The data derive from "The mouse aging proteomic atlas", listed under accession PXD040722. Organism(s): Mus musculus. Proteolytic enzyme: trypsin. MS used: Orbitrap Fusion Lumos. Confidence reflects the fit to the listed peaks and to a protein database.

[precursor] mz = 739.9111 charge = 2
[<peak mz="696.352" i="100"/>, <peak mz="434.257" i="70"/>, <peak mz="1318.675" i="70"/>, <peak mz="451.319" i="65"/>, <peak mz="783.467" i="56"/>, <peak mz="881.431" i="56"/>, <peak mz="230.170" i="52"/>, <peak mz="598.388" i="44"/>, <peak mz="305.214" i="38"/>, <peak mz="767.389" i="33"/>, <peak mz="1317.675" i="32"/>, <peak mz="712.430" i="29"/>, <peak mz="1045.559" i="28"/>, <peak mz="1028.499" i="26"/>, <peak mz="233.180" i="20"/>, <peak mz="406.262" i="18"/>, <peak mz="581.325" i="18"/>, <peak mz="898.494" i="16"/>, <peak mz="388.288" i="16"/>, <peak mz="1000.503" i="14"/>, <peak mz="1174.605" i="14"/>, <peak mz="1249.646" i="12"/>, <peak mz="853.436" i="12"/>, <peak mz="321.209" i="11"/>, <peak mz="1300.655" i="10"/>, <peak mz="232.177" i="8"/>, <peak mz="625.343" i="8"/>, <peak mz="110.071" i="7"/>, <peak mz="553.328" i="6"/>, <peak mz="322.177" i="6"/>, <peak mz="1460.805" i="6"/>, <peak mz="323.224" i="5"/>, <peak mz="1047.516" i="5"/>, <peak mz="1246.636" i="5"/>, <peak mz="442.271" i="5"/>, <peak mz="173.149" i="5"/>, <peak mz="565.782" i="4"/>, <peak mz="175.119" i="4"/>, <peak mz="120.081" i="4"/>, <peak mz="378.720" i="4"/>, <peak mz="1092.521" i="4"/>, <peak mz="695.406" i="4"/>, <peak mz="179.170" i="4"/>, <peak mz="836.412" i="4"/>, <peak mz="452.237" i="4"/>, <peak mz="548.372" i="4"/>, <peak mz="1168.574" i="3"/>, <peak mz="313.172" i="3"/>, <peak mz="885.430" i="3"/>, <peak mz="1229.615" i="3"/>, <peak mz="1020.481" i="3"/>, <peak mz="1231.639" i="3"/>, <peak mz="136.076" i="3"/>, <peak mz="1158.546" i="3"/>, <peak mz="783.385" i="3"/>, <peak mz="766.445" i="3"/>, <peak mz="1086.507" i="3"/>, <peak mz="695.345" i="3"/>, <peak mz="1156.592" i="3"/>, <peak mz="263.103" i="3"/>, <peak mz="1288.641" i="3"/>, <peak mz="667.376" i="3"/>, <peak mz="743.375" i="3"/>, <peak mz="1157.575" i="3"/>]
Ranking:
1. [TMTpro]-EFDANFK[TMTpro] | very strong
Mods: a TMTpro tag on the N-terminus and a TMTpro tag on K7; Formula: C56[13C]14H105N11[15N]4O19; Precursor mass error: +1.0 ppm; Share of listed intensity explained: 63%; Cleavages seen: 6 of 6; Protein's organism: Mus musculus; Order not shown by the fragments: none
Peak identities: y1 at 451.32 | y2 at 598.39 | y3 at 712.43 | y4 at 783.47 | y5 at 898.49 | y6 at 1045.56 | b1 at 434.26 | b2 at 581.33 | b3 at 696.35 | b4 at 767.39 | b5 at 881.43 | b6 at 1028.50 | y3-17 at 695.41 | y4-17 at 766.45 | a1 at 406.26 | a2 at 553.33 | a5 at 853.44 | a6 at 1000.50 | FD internal at 263.10 | immonium F at 120.08 | cleaved tag at 305.21